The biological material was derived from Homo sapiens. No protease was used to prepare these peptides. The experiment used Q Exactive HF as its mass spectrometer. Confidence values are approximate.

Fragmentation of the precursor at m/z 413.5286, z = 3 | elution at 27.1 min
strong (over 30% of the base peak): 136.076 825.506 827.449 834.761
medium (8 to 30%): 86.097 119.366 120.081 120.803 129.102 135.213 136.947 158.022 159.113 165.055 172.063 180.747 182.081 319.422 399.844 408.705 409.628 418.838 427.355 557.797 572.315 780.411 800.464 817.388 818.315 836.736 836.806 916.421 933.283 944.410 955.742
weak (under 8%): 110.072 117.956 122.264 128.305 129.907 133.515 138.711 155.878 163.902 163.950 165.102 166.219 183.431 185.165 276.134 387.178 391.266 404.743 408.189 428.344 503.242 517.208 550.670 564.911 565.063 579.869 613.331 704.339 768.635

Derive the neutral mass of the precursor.
Taking the proton mass 1.00728 off the m/z and then multiplying by 3 gives 1237.564 Da.

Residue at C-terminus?
Y (tyrosine).

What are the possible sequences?
FQHHHQELY (confidence 98%)

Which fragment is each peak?
Imm-Y = 136.076, Imm-F = 120.081, Imm-L/I = 86.097, b(7) = 944.410, y(1) = 182.081, a(7) = 916.421, b(6)^2 = 408.189, b(2) = 276.134, Imm-H = 110.072

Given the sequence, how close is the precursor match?
Theory gives m/z 413.5282; the error is then +0.9 ppm.